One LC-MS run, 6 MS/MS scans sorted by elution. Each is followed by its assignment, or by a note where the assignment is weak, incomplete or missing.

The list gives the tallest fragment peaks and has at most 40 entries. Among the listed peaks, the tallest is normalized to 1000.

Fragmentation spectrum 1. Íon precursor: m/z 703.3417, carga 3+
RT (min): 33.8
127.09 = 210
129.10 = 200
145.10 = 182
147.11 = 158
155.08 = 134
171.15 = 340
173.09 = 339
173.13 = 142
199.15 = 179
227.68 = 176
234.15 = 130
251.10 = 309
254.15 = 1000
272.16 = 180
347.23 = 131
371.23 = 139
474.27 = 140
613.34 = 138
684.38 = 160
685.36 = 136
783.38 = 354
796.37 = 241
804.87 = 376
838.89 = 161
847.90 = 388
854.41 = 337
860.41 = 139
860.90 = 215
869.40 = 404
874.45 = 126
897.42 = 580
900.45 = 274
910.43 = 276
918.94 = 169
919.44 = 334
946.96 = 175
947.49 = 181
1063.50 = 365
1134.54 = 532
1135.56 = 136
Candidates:
1. ATVVESSEK(carb)AYSEAHEISK	0.80
Measured neutral mass: 2107.003 Da
Assigned peaks:
127.09 = 210 = none
129.10 = 200 = y(1)-H2O
145.10 = 182 = a(2)
147.11 = 158 = y(1)
155.08 = 134 = b(2)-H2O
171.15 = 340 = int(VV-CO)
173.09 = 339 = b(2)
173.13 = 142 = none
199.15 = 179 = int(VV)
227.68 = 176 = none
234.15 = 130 = y(2)
251.10 = 309 = int(YS)
254.15 = 1000 = b(3)-H2O
272.16 = 180 = b(3)
347.23 = 131 = y(3)
371.23 = 139 = b(4)
474.27 = 140 = none
613.34 = 138 = y(5)
684.38 = 160 = y(6)
685.36 = 136 = none
783.38 = 354 = none
796.37 = 241 = y(7)-NH3
804.87 = 376 = y(14)++
838.89 = 161 = none
847.90 = 388 = none
854.41 = 337 = none
860.41 = 139 = y(15)-H2O++
860.90 = 215 = y(15)-NH3++
869.40 = 404 = y(15)++
874.45 = 126 = none
897.42 = 580 = none
900.45 = 274 = y(8)
910.43 = 276 = y(16)-NH3++
918.94 = 169 = y(16)++
919.44 = 334 = y(16)++ iso1
946.96 = 175 = none
947.49 = 181 = none
1063.50 = 365 = y(9)
1134.54 = 532 = y(10)
1135.56 = 136 = none

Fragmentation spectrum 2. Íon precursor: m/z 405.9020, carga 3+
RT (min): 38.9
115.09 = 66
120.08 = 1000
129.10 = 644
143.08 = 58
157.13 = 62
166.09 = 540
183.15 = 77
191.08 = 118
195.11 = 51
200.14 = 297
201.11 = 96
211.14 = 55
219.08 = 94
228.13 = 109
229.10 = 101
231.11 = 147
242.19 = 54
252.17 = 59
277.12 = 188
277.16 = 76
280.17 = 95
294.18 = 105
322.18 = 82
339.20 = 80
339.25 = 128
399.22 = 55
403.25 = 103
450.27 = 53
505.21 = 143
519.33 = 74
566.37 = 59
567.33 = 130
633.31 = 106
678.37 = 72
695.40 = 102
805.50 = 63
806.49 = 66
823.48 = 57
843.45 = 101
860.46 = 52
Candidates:
1. NLKPIKPMQF	0.75
Measured neutral mass: 1214.684 Da
Assigned peaks:
115.09 = 66 = none
120.08 = 1000 = F immonium
129.10 = 644 = none
143.08 = 58 = none
157.13 = 62 = none
166.09 = 540 = y(1)
183.15 = 77 = int(PI-CO)
191.08 = 118 = none
195.11 = 51 = none
200.14 = 297 = a(2)
201.11 = 96 = int(PM-CO)
211.14 = 55 = int(PI)
219.08 = 94 = none
228.13 = 109 = b(2)
229.10 = 101 = int(PM)
231.11 = 147 = none
242.19 = 54 = int(LK)
252.17 = 59 = none
277.12 = 188 = y(2)-NH3
277.16 = 76 = none
280.17 = 95 = none
294.18 = 105 = none
322.18 = 82 = none
339.20 = 80 = b(3)-NH3
339.25 = 128 = none
399.22 = 55 = none
403.25 = 103 = none
450.27 = 53 = none
505.21 = 143 = y(4)-NH3
519.33 = 74 = none
566.37 = 59 = b(5)
567.33 = 130 = int(PIKPM)
633.31 = 106 = y(5)-NH3
678.37 = 72 = none
695.40 = 102 = none
805.50 = 63 = none
806.49 = 66 = none
823.48 = 57 = none
843.45 = 101 = y(7)-NH3
860.46 = 52 = y(7)

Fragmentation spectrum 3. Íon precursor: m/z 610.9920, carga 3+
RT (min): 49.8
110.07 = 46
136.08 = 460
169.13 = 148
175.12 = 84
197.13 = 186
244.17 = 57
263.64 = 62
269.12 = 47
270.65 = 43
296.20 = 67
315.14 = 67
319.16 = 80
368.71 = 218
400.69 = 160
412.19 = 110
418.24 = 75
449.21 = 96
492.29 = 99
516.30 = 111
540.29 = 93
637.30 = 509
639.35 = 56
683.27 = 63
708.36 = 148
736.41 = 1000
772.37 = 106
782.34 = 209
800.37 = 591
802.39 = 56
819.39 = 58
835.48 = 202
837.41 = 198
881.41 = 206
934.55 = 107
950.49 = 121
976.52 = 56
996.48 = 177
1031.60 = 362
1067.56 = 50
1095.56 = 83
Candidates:
1. (carb)-RDPPQYPVVPVHLDR	0.85
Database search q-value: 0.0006
Protein: Non-secretory ribonuclease (RNASE2, P10153)
Position in protein: 145-159
Measured neutral mass: 1829.954 Da
Assigned peaks:
110.07 = 46 = H immonium
136.08 = 460 = Y immonium
169.13 = 148 = int(PV-CO)
175.12 = 84 = y(1)
197.13 = 186 = int(PV)
244.17 = 57 = none
263.64 = 62 = none
269.12 = 47 = none
270.65 = 43 = y(4)++
296.20 = 67 = int(PVV)
315.14 = 67 = b(2)
319.16 = 80 = b(5)++
368.71 = 218 = y(6)++
400.69 = 160 = b(6)++
412.19 = 110 = b(3)
418.24 = 75 = y(7)++
449.21 = 96 = b(7)++
492.29 = 99 = none
516.30 = 111 = y(9)++
540.29 = 93 = y(4)
637.30 = 509 = b(5)
639.35 = 56 = y(5)
683.27 = 63 = none
708.36 = 148 = none
736.41 = 1000 = y(6)
772.37 = 106 = a(6)
782.34 = 209 = none
800.37 = 591 = b(6)
802.39 = 56 = none
819.39 = 58 = none
835.48 = 202 = y(7)
837.41 = 198 = none
881.41 = 206 = none
934.55 = 107 = y(8)
950.49 = 121 = none
976.52 = 56 = none
996.48 = 177 = b(8)
1031.60 = 362 = y(9)
1067.56 = 50 = a(9)
1095.56 = 83 = b(9)

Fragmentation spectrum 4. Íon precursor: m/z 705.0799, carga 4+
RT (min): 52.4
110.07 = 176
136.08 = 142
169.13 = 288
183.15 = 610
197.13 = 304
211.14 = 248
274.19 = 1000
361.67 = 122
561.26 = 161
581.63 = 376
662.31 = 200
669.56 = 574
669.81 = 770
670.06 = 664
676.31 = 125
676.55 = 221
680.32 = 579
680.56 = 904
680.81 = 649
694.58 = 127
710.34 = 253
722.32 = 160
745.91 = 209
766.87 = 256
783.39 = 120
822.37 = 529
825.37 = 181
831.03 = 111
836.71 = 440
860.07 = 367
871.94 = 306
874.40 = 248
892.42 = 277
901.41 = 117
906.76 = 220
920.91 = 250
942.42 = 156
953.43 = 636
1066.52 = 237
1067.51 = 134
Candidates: unidentified
Measured neutral mass: 2816.290 Da

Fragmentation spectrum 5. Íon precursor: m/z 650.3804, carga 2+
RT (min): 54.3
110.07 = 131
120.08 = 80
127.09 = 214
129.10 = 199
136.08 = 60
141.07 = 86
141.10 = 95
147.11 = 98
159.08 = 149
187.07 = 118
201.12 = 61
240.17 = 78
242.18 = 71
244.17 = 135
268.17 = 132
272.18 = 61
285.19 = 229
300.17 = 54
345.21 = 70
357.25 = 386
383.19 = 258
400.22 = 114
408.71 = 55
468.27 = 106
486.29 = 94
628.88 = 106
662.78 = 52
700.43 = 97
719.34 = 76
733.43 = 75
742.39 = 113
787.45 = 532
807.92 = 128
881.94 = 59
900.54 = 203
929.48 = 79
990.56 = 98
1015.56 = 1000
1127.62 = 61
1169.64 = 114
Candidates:
1. IK(carb)DLSTIEPLK	0.65
2. LK(carb)DISTLEPLK	0.20
Leucine and isoleucine cannot be told apart here.
Measured neutral mass: 1298.746 Da
Assigned peaks under the best match:
110.07 = 131 = none
120.08 = 80 = none
127.09 = 214 = none
129.10 = 199 = y(1)-H2O
136.08 = 60 = none
141.07 = 86 = none
141.10 = 95 = none
147.11 = 98 = y(1)
159.08 = 149 = none
187.07 = 118 = none
201.12 = 61 = int(LS)
240.17 = 78 = none
242.18 = 71 = y(2)-H2O
244.17 = 135 = none
268.17 = 132 = b(2)-NH3
272.18 = 61 = none
285.19 = 229 = b(2)
300.17 = 54 = none
345.21 = 70 = none
357.25 = 386 = y(3)
383.19 = 258 = b(3)-NH3
400.22 = 114 = b(3)
408.71 = 55 = none
468.27 = 106 = y(4)-H2O
486.29 = 94 = y(4)
628.88 = 106 = none
662.78 = 52 = none
700.43 = 97 = y(6)
719.34 = 76 = none
733.43 = 75 = none
742.39 = 113 = none
787.45 = 532 = y(7)
807.92 = 128 = none
881.94 = 59 = none
900.54 = 203 = y(8)
929.48 = 79 = none
990.56 = 98 = none
1015.56 = 1000 = y(9)
1127.62 = 61 = none
1169.64 = 114 = y(10)-NH3

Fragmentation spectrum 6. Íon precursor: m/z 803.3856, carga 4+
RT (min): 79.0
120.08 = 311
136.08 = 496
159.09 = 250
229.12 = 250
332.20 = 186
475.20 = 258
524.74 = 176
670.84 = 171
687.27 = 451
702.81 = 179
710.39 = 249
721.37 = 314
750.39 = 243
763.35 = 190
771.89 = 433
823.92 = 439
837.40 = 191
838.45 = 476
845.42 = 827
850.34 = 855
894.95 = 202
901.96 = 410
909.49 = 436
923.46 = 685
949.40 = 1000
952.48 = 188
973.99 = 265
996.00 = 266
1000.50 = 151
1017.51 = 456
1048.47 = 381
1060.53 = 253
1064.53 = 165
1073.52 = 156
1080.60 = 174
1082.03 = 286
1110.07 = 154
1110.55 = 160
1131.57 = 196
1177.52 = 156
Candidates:
1. WGDAGAEYVVESTGVFTTMEK(carb)AGAHLQGGAK	0.90
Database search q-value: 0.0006
Protein: Glyceraldehyde-3-phosphate dehydrogenase (GAPDH, P04406)
Position in protein: 87-117
Measured neutral mass: 3209.513 Da
Assigned peaks:
120.08 = 311 = F immonium
136.08 = 496 = Y immonium
159.09 = 250 = W immonium
229.12 = 250 = int(VE)
332.20 = 186 = y(4)
475.20 = 258 = none
524.74 = 176 = none
670.84 = 171 = y(13)++
687.27 = 451 = b(7)
702.81 = 179 = none
710.39 = 249 = y(7)
721.37 = 314 = y(14)++
750.39 = 243 = none
763.35 = 190 = none
771.89 = 433 = y(15)++
823.92 = 439 = none
837.40 = 191 = none
838.45 = 476 = y(9)
845.42 = 827 = y(16)++
850.34 = 855 = b(8)
894.95 = 202 = y(17)++
901.96 = 410 = none
909.49 = 436 = y(10)
923.46 = 685 = y(18)++
949.40 = 1000 = b(9)
952.48 = 188 = none
973.99 = 265 = y(19)++
996.00 = 266 = none
1000.50 = 151 = none
1017.51 = 456 = y(20)++
1048.47 = 381 = b(10)
1060.53 = 253 = none
1064.53 = 165 = none
1073.52 = 156 = y(21)-NH3++
1080.60 = 174 = y(11)
1082.03 = 286 = y(21)++
1110.07 = 154 = none
1110.55 = 160 = none
1131.57 = 196 = y(22)++
1177.52 = 156 = b(11)

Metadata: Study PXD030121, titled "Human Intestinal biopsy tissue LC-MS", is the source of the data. The sample under study is from Homo sapiens. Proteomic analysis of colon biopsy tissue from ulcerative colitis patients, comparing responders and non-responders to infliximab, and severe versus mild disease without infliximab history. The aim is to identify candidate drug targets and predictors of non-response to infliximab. Sample details: material: colon biopsy tissue; clinical group: severe ulcerative colitis; treatment: none (no infliximab history). Enzymatic digestion was performed using trypsin. Instrument: Orbitrap Exploris 480; fragmentation: HCD.